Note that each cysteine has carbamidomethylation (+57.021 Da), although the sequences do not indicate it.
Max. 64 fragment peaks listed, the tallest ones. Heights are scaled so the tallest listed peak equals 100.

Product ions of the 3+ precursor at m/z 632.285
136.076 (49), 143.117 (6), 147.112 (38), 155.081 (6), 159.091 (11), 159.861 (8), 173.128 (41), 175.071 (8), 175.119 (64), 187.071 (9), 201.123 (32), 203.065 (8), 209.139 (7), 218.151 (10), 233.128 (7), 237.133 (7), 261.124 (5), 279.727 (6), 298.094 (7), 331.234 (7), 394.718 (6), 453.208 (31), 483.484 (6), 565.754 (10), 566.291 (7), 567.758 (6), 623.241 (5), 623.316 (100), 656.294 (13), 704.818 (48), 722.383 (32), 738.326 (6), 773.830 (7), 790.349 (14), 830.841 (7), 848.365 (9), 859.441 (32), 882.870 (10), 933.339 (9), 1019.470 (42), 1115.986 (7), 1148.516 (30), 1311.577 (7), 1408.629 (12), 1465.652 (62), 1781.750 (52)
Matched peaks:
y(1) +R 175.12
y(3) +YD 453.21
y(4) +I 566.29
y(5) +G 623.32
y(6) +V 722.38
y(7) +H 859.44
y(8) +C 1019.47
y(9) +E 1148.52
y(10) +Y 1311.58
y(10)(2+) 656.29
y(11) +P 1408.63
y(11)(2+) 704.82
y(12) +G 1465.65
y(13)(2+) +N 790.35
y(15) +SD 1781.75
b(2) +IS 201.12
y(9)-H2O(2+) 565.75
y(15)-NH3(2+) 882.87
a(2) 173.13
int(GP) 155.08
int(SD-CO) 175.07
int(SD) 203.07
int(HV-CO) 209.14
int(PY-CO) 233.13
int(HV) 237.13
int(PY) 261.12
int(CH) 298.09
imm. Y 136.08
Likeliest peptide: ISDNGPYECHVGIYDR
Posterior probability: 99%
Modifications: only the fixed ones; Calculated mass: 1893.8316 Da; Intensity explained: 82%; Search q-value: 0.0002; Observed mass: 1893.833 Da; Residues whose order the peaks leave open: Y14-D15

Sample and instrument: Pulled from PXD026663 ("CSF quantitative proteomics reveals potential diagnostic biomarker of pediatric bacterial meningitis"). The sample comes from Homo sapiens. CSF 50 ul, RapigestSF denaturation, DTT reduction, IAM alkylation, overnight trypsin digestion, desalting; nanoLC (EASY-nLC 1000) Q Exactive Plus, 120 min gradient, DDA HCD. Sample conditions: material: cerebrospinal fluid. Protease used: trypsin. The peak lists were processed by MaxQuant, which moves fragments of known charge to their 1+ m/z.